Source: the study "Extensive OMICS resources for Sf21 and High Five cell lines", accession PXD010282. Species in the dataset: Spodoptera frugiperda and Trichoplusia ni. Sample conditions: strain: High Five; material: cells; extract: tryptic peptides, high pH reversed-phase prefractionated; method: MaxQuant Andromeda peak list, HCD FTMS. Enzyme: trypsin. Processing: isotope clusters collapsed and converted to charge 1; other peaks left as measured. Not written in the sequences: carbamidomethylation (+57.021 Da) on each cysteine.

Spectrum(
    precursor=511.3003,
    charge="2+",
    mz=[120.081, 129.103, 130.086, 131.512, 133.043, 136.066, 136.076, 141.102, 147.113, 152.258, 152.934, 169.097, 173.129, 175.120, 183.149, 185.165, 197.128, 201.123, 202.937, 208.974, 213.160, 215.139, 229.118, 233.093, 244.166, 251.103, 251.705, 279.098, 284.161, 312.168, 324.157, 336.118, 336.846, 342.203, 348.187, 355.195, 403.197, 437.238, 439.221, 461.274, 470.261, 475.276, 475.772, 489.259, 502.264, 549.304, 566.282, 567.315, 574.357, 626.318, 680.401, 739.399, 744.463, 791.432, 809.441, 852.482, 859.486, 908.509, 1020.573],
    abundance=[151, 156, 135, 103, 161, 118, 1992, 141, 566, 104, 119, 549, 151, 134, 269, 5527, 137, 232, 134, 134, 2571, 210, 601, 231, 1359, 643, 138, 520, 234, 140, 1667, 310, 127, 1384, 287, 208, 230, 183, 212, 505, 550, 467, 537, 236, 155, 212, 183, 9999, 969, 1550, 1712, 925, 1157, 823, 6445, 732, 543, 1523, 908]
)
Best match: IVELPPEPK
Confidence: 0.99
Modifications: none
Calculated monoisotopic mass: 1020.5855 Da
Source protein: RNA polymerase II-associated protein 3 (LOC113502366, A0A7E5WHS3)
Protein positions: 262-270
Organism: Trichoplusia ni
Observed mass: 1020.586 Da
Residues whose order the peaks leave open: P6-E7
Explained peaks:
y1-H2O	129.10
y1-NH3	130.09
y1	147.11
a2	185.17
VE-CO internal	201.12
b2	213.16
VE internal	229.12
y2	244.17
y5²⁺	284.16
PPE internal	324.16
b3	342.20
y3-H2O	355.20
ELPP internal	437.24
y4	470.26
y5-H2O	549.30
y5	567.32
y6	680.40
y7-H2O	791.43
y7	809.44
y8	908.51